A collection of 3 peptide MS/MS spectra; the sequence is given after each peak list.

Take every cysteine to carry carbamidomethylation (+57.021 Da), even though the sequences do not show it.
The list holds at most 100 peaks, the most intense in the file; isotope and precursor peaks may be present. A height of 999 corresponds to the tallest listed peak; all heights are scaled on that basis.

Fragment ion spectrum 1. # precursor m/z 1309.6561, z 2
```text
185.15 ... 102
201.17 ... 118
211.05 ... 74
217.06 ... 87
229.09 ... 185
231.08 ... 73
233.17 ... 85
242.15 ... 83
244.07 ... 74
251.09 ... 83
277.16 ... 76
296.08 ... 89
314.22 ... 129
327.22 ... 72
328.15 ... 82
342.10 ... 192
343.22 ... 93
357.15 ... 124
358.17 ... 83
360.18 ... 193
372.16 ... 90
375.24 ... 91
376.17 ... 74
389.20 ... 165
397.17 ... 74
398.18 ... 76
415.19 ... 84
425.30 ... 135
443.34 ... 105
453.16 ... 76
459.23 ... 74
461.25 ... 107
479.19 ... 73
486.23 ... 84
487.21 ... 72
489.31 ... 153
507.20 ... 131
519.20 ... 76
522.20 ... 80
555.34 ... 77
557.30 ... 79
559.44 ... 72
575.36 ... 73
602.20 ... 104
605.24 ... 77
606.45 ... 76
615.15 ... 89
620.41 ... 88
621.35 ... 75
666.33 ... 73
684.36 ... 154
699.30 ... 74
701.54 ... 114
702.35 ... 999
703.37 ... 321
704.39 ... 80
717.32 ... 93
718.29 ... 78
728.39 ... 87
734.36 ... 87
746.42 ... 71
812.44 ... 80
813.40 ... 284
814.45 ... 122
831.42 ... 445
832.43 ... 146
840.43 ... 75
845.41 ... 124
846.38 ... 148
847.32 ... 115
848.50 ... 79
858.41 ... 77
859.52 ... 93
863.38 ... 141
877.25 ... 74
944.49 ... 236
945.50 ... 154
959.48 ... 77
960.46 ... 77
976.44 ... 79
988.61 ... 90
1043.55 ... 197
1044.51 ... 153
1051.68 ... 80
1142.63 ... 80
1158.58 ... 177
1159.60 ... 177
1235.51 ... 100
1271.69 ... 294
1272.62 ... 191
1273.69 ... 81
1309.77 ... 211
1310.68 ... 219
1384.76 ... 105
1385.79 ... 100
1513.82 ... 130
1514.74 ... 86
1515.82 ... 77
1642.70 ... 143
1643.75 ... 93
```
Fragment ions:
242.15	y2+ +SK[Label:13C(6)15N(2)]
389.20	y3+ +F
605.24	y5+ +SE
702.35	y6+ +P
831.42	y7+ +E
944.49	y8+ +I
1043.55	y9+ +V
1158.58	y10+ +D
1271.69	y11+ +L
1384.76	y12+ +I
1513.82	y13+ +E
1642.70	y14+ +E
229.09	b2+ +EV
360.18	b3+ +M
507.20	b4+ +F
620.41	b5+ +L
734.36	b6+ +N
863.38	b7+ +E
976.44	b8+ +L
372.16	y3-NH3+
684.36	y6-H2O+
813.40	y7-H2O+
211.05	b2-H2O+
342.10	b3-H2O+
489.31	b4-H2O+
717.32	b6-NH3+
845.41	b7-H2O+
846.38	b7-NH3+
959.48	b8-NH3+
201.17	a2+
479.19	a4+
703.37	y6+ isotope
814.45	y7-H2O+ isotope
832.43	y7+ isotope
945.50	y8+ isotope
1044.51	y9+ isotope
1272.62	y11+ isotope
1385.79	y12+ isotope
1514.74	y13+ isotope
1643.75	y14+ isotope
Potential peptides:
1. EVMFLNELEEILDVIEPSEFSK[Label:13C(6)15N(2)], 0.99
Cleavages seen: 18 of 21
Taxon: Homo sapiens

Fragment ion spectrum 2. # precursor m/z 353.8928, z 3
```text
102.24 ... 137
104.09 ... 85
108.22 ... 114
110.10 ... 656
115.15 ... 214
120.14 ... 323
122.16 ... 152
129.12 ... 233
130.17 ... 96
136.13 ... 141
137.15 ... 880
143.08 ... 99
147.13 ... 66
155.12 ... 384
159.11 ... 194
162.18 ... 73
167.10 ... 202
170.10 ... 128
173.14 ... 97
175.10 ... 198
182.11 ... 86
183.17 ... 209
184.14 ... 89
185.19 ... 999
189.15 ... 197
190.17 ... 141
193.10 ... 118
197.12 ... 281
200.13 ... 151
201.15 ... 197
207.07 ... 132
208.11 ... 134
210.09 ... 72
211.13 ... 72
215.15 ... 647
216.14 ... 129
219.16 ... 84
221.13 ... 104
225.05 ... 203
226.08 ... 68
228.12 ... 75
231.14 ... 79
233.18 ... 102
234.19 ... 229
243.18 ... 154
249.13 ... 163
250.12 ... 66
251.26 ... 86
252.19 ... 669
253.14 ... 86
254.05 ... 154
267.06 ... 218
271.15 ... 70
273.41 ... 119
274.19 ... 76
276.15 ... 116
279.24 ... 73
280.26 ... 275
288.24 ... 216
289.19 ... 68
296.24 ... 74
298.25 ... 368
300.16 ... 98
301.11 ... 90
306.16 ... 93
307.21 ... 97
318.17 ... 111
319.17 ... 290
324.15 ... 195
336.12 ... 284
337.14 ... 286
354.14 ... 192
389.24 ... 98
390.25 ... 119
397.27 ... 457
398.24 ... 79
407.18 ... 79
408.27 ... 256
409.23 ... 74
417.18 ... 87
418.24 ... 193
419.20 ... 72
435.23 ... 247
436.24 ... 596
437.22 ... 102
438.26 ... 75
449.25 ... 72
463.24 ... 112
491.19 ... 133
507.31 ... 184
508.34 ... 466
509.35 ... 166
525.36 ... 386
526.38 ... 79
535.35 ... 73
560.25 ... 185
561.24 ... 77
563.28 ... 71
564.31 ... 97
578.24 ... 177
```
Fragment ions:
185.19	y1+ +R[Label:13C(6)15N(4)]
298.25	y2+ +I
397.27	y3+ +V
525.36	y4+ +Q
208.11	b2+ +K[Label:13C(6)15N(2)]A
337.14	b3+ +E
436.24	b4+ +V
535.35	b5+ +V
167.10	y1-H2O+
319.17	b3-H2O+
398.24	y3+ isotope
437.22	b4+ isotope
526.38	y4+ isotope
Potential peptides:
1. K[Label:13C(6)15N(2)]AEVVQVIR[Label:13C(6)15N(4)], 0.99
Cleavages seen: 7 of 8
Taxon: Homo sapiens

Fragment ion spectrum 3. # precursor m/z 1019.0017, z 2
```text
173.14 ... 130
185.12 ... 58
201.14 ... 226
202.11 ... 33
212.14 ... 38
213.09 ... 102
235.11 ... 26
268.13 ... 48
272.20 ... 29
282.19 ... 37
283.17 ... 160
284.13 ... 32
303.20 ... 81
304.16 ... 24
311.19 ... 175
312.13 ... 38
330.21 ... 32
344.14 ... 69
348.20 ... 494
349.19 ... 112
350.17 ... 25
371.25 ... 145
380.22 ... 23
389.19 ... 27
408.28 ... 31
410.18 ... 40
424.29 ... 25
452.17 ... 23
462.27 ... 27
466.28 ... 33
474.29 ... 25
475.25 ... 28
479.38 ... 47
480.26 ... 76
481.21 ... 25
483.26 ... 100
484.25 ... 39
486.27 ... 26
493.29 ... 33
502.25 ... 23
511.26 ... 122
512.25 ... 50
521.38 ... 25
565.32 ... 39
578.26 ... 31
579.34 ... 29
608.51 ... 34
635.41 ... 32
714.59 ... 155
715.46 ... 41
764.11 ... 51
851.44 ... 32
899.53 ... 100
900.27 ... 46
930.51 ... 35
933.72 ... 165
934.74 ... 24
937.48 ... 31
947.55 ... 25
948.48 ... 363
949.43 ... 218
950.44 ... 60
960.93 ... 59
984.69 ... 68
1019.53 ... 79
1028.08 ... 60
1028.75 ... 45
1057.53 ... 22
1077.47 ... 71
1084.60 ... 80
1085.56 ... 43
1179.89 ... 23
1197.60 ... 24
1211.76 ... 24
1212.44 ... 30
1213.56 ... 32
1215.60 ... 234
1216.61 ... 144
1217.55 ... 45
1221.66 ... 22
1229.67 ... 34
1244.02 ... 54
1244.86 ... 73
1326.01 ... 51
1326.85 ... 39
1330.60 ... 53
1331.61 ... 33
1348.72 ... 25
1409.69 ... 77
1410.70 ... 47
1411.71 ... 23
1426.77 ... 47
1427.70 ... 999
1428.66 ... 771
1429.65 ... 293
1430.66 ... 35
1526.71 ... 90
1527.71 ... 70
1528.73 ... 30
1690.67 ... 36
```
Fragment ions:
185.12	y1+ +R[Label:13C(6)15N(4)]
272.20	y2+ +S
371.25	y3+ +V
486.27	y4+ +D
851.44	y7+ +SMF
948.48	y8+ +P
1084.60	y9+ +K[Label:13C(6)15N(2)]
1215.60	y10+ +M
1330.60	y11+ +D
1427.70	y12+ +P
714.59	y12++
1526.71	y13+ +V
201.14	b2+ +SI
348.20	b3+ +F
511.26	b4+ +Y
930.51	y8-H2O+
1197.60	y10-H2O+
1409.69	y12-H2O+
330.21	b3-H2O+
493.29	b4-H2O+
173.14	a2+
483.26	a4+
512.25	b4+ isotope
949.43	y8+ isotope
1085.56	y9+ isotope
1216.61	y10+ isotope
1331.61	y11+ isotope
1428.66	y12+ isotope
1527.71	y13+ isotope
Potential peptides:
1. SIFYVPDMK[Label:13C(6)15N(2)]PSMFDVSR[Label:13C(6)15N(4)], 0.99
Cleavages seen: 13 of 16
Taxon: Homo sapiens

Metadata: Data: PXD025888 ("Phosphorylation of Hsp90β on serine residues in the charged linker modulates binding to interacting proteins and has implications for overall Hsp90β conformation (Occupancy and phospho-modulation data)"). In terms of species, the sample is from Homo sapiens. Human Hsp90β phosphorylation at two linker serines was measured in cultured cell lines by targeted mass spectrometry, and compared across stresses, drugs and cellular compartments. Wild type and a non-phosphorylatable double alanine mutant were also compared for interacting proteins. Data acquired on Orbitrap Fusion. Expect fragment mass errors of up to 0.5 m/z.